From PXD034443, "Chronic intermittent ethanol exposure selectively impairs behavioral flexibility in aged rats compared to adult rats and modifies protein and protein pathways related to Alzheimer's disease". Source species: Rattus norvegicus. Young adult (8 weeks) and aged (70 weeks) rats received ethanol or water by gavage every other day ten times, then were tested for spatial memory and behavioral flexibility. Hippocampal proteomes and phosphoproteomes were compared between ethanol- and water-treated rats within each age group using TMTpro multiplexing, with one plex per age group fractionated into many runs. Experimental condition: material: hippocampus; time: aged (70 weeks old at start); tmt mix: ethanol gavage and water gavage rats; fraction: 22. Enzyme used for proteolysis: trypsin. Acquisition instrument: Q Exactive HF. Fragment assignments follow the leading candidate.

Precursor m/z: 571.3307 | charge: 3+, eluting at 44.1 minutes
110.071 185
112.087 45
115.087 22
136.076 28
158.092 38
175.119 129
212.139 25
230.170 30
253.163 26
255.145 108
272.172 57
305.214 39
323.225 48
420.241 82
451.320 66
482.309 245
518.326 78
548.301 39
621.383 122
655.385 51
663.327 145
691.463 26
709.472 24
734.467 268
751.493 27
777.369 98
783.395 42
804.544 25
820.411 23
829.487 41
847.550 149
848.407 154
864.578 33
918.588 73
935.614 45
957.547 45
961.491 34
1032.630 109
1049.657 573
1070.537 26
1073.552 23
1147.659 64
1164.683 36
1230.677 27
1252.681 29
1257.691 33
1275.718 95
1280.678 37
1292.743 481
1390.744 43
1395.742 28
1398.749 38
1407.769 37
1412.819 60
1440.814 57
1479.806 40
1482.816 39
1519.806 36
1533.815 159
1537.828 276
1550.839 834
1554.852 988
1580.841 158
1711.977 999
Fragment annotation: prec at 1711.98, y9 at 1049.66, y11 at 1292.74, y6-NH3 at 734.47, y4 at 482.31, b5 at 848.41, y7-NH3 at 847.55, b3 at 663.33, y1 at 175.12, y5-NH3 at 621.38, y9-NH3 at 1032.63, y2-NH3 at 255.15, b4 at 777.37, y11-NH3 at 1275.72, b1 at 420.24, y8-NH3 at 918.59, y10-NH3 at 1147.66, a10 at 1412.82, y2 at 272.17, b10 at 1440.81, y8 at 935.61, immonium R-NH3 at 112.09, whole tag at 305.21, b2 at 548.30, y1-NH3 at 158.09, y10 at 1164.68, b6 at 961.49, y7 at 864.58, y6 at 751.49, b8 at 1230.68, a5 at 820.41
Sequence: (tmtpro)-DQDNAIIRPLPR
Probability: 99%
PTMs: a TMTpro tag on the N-terminus; Molecular formula: C68[13C]7H127N21[15N]2O22; Explained intensity: 55%; Backbone bonds with an ion: 9 of 11; Protein: DnaJ heat shock protein family (Hsp40) member C13 (Dnajc13, A0A8I6AFJ7); Position in protein: 1070-1081; Taxon: Rattus norvegicus